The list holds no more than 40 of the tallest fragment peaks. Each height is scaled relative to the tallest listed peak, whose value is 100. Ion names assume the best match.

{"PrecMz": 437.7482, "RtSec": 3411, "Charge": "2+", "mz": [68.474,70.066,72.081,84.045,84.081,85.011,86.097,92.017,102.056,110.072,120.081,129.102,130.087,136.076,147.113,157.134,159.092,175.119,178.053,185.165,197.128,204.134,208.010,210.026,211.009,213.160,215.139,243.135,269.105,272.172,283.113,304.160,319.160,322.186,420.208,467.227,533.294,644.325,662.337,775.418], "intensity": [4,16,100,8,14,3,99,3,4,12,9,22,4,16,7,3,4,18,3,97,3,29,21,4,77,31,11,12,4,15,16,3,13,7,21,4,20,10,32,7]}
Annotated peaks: 147.113 (y1+), 204.134 (y2+), 319.160 (y3+), 420.208 (y4+), 533.294 (y5+), 662.337 (y6+), 775.418 (y7+), 213.160 (b2+), 129.102 (y1-H2O+), 130.087 (y1-NH3+), 644.325 (y6-H2O+), 185.165 (a2+), 197.128 (internal-LT-H2O), 215.139 (internal-LT), 243.135 (internal-LE), 72.081 (Imm-V), 84.045 (Imm-E-H2O), 84.081 (Imm-K-NH3), 86.097 (Imm-L/I), 102.056 (Imm-E)
Putative peptide: VLELTDGK
Match probability: 0.99
Elemental formula: C38H67N9O14
Share of listed intensity explained: 69%
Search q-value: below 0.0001
Protein's organism: Pseudomonas aeruginosa
Precursor neutral mass: 873.482 Da
Order not fixed by the main ion series: none

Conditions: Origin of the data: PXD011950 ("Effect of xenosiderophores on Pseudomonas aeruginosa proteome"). The sample derives from Pseudomonas aeruginosa PAO1. Conditions of this sample: strain: PAO1; material: cell lysate; medium: iron-starvation medium. Proteolytic enzyme: trypsin. The measurements were made on Q Exactive.